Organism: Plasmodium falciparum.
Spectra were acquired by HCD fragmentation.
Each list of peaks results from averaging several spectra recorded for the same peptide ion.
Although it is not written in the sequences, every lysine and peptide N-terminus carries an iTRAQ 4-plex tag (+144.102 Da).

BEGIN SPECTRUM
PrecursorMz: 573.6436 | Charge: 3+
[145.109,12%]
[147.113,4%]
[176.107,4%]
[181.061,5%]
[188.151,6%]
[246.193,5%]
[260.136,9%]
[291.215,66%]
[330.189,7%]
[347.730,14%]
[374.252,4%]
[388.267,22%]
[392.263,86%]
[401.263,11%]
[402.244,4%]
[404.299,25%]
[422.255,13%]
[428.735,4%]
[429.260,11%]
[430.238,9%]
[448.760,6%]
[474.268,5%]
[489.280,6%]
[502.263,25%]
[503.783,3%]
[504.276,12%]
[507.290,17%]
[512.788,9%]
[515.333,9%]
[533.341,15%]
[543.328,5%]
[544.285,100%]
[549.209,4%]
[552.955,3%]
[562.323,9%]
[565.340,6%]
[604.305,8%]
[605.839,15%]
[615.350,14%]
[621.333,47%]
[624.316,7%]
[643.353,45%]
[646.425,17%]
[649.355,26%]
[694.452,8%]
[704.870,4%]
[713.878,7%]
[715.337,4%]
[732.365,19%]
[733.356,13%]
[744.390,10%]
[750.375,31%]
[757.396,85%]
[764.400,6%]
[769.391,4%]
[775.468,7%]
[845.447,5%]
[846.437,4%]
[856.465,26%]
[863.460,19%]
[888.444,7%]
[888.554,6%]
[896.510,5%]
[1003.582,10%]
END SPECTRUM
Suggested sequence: ANVDVNVLENDTK
ID confidence: 0.99
Could also be: none
Modifications: only the fixed ones
Share of listed intensity explained: 63%
Residues whose order the peaks leave open: A1-N2
Fragment annotation:
tag ion	145.109
a1	188.151
y1	291.215
b2	330.189
y2-18	374.252
y2	392.263
a3	401.263
b3	429.260
y3-18	489.280
y3	507.290
b4	544.285
y4-17	604.305
a5	615.350
y4	621.333
b5	643.353
y5-18	732.365
y5-17	733.356
y5	750.375
b6	757.396
y6-18	845.447
y6-17	846.437
b7	856.465
y6	863.460